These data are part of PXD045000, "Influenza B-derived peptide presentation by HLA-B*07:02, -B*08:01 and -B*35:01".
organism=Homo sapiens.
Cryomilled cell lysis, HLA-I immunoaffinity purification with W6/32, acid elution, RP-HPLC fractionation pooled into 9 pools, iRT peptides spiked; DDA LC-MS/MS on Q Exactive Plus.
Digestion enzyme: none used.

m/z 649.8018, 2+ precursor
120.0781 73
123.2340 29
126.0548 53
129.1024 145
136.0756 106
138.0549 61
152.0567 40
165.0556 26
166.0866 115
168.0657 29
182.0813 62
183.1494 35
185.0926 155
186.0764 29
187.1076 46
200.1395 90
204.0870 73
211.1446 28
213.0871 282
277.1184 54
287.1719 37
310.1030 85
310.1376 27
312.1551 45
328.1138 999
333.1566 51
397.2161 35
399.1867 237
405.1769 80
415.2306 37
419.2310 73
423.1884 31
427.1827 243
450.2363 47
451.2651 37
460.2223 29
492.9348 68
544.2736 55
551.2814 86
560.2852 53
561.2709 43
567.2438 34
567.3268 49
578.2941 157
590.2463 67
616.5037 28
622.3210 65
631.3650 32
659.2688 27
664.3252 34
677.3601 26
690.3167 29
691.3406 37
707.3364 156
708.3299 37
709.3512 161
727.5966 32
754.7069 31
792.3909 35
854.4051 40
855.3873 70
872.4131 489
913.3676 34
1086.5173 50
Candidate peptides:
  DPDVYSAKQEF, probability 99%
Chemical formula: C58H83N13O21 | Error: +4.9 ppm | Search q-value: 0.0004 | Species: Homo sapiens
Interpreted peaks: 136.0756 (Imm-Y), 166.0866 (y1), 185.0926 (a2), 200.1395 (internal-AK), 213.0871 (b2), 277.1184 (y2-H2O), 287.1719 (internal-SAK), 310.1030 (b3-H2O), 312.1551 (internal-PDV), 328.1138 (b3), 399.1867 (a4), 405.1769 (y3-H2O), 415.2306 (internal-SAKQ), 423.1884 (y3), 427.1827 (b4), 450.2363 (internal-YSAK), 551.2814 (y4), 590.2463 (b5), 622.3210 (y5), 659.2688 (b6-H2O), 691.3406 (y6-H2O), 709.3512 (y6), 854.4051 (y7-H2O), 855.3873 (y7-NH3), 872.4131 (y7), 1086.5173 (y9)